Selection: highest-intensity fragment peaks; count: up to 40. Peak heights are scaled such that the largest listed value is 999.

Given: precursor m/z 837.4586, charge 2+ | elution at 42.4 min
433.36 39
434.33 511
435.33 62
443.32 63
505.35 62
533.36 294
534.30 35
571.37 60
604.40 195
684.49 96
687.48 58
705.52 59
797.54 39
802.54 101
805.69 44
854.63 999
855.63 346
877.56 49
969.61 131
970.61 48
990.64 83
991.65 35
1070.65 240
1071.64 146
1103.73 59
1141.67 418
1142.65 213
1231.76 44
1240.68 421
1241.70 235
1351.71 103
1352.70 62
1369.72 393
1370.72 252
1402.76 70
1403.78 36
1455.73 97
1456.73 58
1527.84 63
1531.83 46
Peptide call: (+304.21)-EVATDGLLQGNPR (secure)
Modified residues: an iTRAQ 8-plex tag on the N-terminus
Elemental formula: C64[13C]7H120N21[15N]O24
Mass error: -1.5 ppm
Explained intensity: 82%
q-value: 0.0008
Labelled peaks: 434.33 b1; 435.33 b1 isotope; 443.32 y4; 505.35 a2; 533.36 b2; 534.30 b2 isotope; 571.37 y5; 604.40 b3; 684.49 y6; 687.48 b4-H2O; 705.52 b4; 797.54 y7; 802.54 b5-H2O; 854.63 y8; 855.63 y8 isotope; 877.56 b6; 969.61 y9; 970.61 y9 isotope; 990.64 b7; 991.65 b7 isotope; 1070.65 y10; 1071.64 y10 isotope; 1103.73 b8; 1141.67 y11; 1142.65 y11 isotope; 1231.76 b9; 1240.68 y12; 1241.70 y12 isotope; 1402.76 b11; 1403.78 b11 isotope

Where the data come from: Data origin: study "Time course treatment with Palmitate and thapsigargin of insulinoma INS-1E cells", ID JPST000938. The sample derives from Rattus rattus. Sample details: material: INS-1E insulinoma cells; strain: INS-1E. Protease for the digest: trypsin. Instrument = LTQ Orbitrap Velos; fragmentation = CID. Expect fragment mass errors of up to 0.5 m/z.